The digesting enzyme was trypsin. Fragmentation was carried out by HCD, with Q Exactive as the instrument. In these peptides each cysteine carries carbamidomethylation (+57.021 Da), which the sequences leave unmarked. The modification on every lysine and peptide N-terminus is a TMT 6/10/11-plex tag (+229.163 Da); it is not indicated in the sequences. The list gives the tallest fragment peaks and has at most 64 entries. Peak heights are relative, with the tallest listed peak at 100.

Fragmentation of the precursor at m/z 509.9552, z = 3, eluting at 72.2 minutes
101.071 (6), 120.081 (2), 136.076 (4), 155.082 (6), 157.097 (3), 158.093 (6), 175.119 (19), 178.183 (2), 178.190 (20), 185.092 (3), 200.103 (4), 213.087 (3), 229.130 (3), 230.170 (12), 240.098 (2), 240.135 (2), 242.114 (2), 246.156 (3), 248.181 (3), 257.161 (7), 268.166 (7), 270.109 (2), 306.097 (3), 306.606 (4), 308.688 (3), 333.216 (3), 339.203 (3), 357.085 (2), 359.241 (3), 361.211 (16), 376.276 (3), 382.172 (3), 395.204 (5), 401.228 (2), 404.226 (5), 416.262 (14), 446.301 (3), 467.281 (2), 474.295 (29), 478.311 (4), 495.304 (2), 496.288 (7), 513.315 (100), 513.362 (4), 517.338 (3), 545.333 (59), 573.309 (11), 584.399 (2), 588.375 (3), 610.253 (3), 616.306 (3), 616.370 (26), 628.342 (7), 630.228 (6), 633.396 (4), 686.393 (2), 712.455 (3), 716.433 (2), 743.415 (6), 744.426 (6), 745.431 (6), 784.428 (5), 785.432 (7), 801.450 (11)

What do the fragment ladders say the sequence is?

The precursor sits at m/z 509.9552 with charge 3+, so the neutral mass is 1526.844 Da.

y series | from C-terminus | start H2O + H+ (19.018):
y1 175.119: +156.101 = R
y2 246.156: +71.037 = A
y3 359.241: +113.085 = L/I
y4 416.262: +57.021 = G
y5 513.315: +97.053 = P
y6 628.342: +115.027 = D
y? 784.428: +156.086 = a gap consistent with R, or G + V
Beyond the last y ion, up to the whole peptide (MH+): 743.42 = a gap of unknown composition

b ladder (N-terminus first), start = proton (1.007):
b1 361.211: +360.204 = M with the terminal +229.16
b2 474.295: +113.084 = L/I
b3 545.333: +71.038 = A
b4 616.370: +71.037 = A
b5 744.426: +128.056 = Q
b6 801.450: +57.024 = G

Joining the ladders at b 801.450 and y 628.342: 99.07 = V

So the match is MLAAQGVDPGLAR, and its mass works out to 1526.844 Da. The mass differences alone cannot distinguish L from I.

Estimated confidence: confident
Interpreted peaks: 101.071 imm. Q, 155.082 int. PG, 157.097 int. GV, 158.093 y1-NH3, 175.119 y1, 185.092 int. DP-CO, 200.103 int. AQ, 213.087 int. DP, 229.130 y2-NH3, 230.170 tag ion, 246.156 y2, 257.161 y5²⁺, 268.166 int. PGL, 270.109 int. DPG, 333.216 a1, 339.203 int. PGLA, 359.241 y3, 361.211 b1, 416.262 y4, 446.301 a2, 474.295 b2, 496.288 y5-NH3, 513.315 y5, 517.338 a3, 545.333 b3, 588.375 a4, 616.370 b4, 628.342 y6, 716.433 a5, 744.426 b5, 784.428 y8, 801.450 b6